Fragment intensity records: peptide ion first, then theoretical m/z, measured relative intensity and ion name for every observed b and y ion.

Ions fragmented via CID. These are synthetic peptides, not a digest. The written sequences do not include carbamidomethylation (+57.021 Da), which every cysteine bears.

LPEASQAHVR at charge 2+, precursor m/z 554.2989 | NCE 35
```
175.1190/2 = y1
211.1441/4 = b2
274.1874/4 = y2
305.6746/1 = y5++
340.1867/5 = b3
349.1906/1 = y6++
384.7092/3 = y7++
411.2238/11 = b4
411.2463/11 = y3
417.7089/1 = b8++
449.2305/7 = y8++
467.2431/1 = b9++
482.2834/8 = y4
497.7569/100 = y9++
498.2558/100 = b5
610.3420/6 = y5
626.3144/2 = b6
697.3515/19 = b7
697.3740/19 = y6
768.4111/19 = y7
834.4105/4 = b8
897.4537/16 = y8
933.4789/5 = b9
994.5065/2 = y9
```

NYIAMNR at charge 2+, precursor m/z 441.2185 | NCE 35
```
175.1190/1 = y1
278.1135/42 = b2
289.1619/3 = y2
384.1971/5 = y6++
391.1976/45 = b3
420.2024/15 = y3
462.2347/8 = b4
491.2395/72 = y4
593.2752/2 = b5
604.3235/100 = y5
707.3181/1 = b6
```

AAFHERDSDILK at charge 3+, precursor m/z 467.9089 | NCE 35
```
143.0815/2 = b2
147.1128/4 = y1
187.1441/1 = y3++
260.1969/2 = y2
278.6294/1 = b5++
290.1499/1 = b3
356.6799/2 = b6++
373.2809/14 = y3
414.1934/5 = b7++
423.7376/4 = y7++
427.2088/3 = b4
457.7094/1 = b8++
488.2589/16 = y8++
488.3079/16 = y4
515.2228/26 = b9++
556.7884/40 = y9++
571.7649/33 = b10++
575.3399/4 = y5
628.3069/18 = b11++
630.3226/100 = y10++
665.8411/14 = y11++
690.3668/1 = y6
712.3525/1 = b6
827.3795/1 = b7
846.4680/1 = y7
975.5106/1 = y8
1029.4385/1 = b9
1142.5225/1 = b10
```

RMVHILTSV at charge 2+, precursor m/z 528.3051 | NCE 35
```
205.1183/16 = y2
262.6417/6 = b4++
288.1489/7 = b2
306.1660/24 = y3
319.1838/30 = b5++
335.2001/1 = y6++
375.7258/58 = b6++
384.7343/2 = y7++
387.2173/12 = b3
419.2500/18 = y4
426.2496/100 = b7++
450.2546/1 = y8++
469.7657/44 = b8++
524.2762/5 = b4
532.3341/1 = y5
637.3603/63 = b5
669.3930/7 = y6
750.4443/81 = b6
768.4614/1 = y7
851.4920/14 = b7
899.5019/1 = y8
938.5240/1 = b8
```

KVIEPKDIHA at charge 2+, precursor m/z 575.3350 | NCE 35
```
227.1139/11 = y2
228.1707/6 = b2
284.1787/1 = b5++
292.1635/1 = y5++
340.1979/42 = y3
341.2547/13 = b3
348.2262/1 = b6++
405.2112/2 = y7++
455.2249/5 = y4
461.7533/12 = y8++
470.2973/14 = b4
511.2875/24 = y9++
530.8111/100 = b9++
567.3501/11 = b5
583.3198/3 = y5
680.3726/54 = y6
695.4450/4 = b6
809.4152/14 = y7
810.4720/61 = b7
922.4993/38 = y8
923.5560/29 = b8
1021.5677/13 = y9
1060.6150/1 = b9
```

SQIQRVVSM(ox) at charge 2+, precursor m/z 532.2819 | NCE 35
```
166.0532/18 = y1
216.0979/16 = b2
253.0853/60 = y2
304.1653/1 = y5++
307.1745/1 = b5++
329.1819/7 = b3
352.1537/10 = y3
368.1945/2 = y6++
406.2429/2 = b7++
424.7366/5 = y7++
449.7589/7 = b8++
451.2221/6 = y4
457.2405/8 = b4
488.7658/2 = y8++
607.3232/10 = y5
613.3416/6 = b5
712.4100/15 = b6
735.3818/17 = y6
811.4785/100 = b7
848.4658/22 = y7
898.5105/25 = b8
```

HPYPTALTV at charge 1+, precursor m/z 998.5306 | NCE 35
```
332.2180/1 = y3
398.1823/3 = b3
403.2551/1 = y4
495.2350/1 = b4
504.3028/1 = y5
596.2827/1 = b5
601.3555/41 = y6
667.3198/2 = b6
764.4189/100 = y7
780.4039/11 = b7
861.4716/29 = y8
881.4516/10 = b8
```

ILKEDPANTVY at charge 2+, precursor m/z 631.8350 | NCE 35
```
182.0812/1 = y1
227.1754/4 = b2
281.1496/4 = y2
355.2704/4 = b3
382.1973/2 = y3
384.2185/1 = b7++
441.2400/3 = b8++
484.3130/7 = b4
491.7638/20 = b9++
496.2402/2 = y4
518.7509/10 = y9++
541.2980/100 = b10++
567.2773/1 = y5
599.3399/30 = b5
664.3301/20 = y6
696.3926/1 = b6
767.4298/5 = b7
779.3570/2 = y7
881.4727/10 = b8
908.3996/4 = y8
982.5204/11 = b9
1036.4945/13 = y9
1081.5887/13 = b10
1149.5786/1 = y10
```